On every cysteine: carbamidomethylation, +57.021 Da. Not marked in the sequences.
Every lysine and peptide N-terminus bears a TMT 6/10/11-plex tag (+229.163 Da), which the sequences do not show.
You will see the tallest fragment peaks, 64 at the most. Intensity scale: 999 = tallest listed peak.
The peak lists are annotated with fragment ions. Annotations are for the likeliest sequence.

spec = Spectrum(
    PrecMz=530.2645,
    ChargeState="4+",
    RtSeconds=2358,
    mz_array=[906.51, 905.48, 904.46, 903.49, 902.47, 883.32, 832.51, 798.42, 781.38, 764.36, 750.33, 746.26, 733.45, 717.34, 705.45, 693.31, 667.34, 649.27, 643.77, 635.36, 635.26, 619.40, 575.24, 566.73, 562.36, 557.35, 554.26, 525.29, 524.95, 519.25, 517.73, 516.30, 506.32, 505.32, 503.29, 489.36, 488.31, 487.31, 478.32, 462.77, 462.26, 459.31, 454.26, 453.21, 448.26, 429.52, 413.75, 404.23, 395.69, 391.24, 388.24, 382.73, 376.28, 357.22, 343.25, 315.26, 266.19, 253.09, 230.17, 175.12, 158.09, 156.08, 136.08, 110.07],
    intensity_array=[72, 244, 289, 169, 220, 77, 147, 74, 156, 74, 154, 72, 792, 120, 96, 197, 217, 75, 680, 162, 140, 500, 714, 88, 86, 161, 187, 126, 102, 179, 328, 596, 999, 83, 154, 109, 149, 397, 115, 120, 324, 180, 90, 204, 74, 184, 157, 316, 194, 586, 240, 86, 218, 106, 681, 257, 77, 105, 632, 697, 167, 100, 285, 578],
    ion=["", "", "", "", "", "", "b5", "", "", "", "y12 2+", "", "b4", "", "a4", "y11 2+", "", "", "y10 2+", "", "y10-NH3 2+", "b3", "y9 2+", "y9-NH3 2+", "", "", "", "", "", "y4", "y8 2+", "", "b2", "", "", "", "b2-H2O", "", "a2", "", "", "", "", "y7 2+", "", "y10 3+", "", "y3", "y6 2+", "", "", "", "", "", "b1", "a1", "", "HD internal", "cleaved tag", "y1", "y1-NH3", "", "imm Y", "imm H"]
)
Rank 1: LYLNVHDEDRDDQTR [99%]
Modified residues: only the fixed ones
Formula: C86[13C]4H141N26[15N]O32
Calculated mass: 2117.0340 Da
Mass error: -2.4 ppm
Share of listed intensity explained: 60%
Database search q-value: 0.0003
Neutral mass: 2117.029 Da
Cleavage: one end was not made by the enzyme

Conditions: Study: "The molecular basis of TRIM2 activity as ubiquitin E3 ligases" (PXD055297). The study covers Homo sapiens and Mus musculus. The study identifies ubiquitination substrates of the E3 ligase TRIM2 with ubiquitin-specific proximity labelling and TMT proteomics in transfected HEK293-T cells, maps TMEM106B ubiquitination sites and interactors, and profiles the full proteome of wild type versus TRIM2/TRIM3 double knockout mouse stem cell-derived neurons. The protease used was trypsin. Spectra were acquired by HCD fragmentation.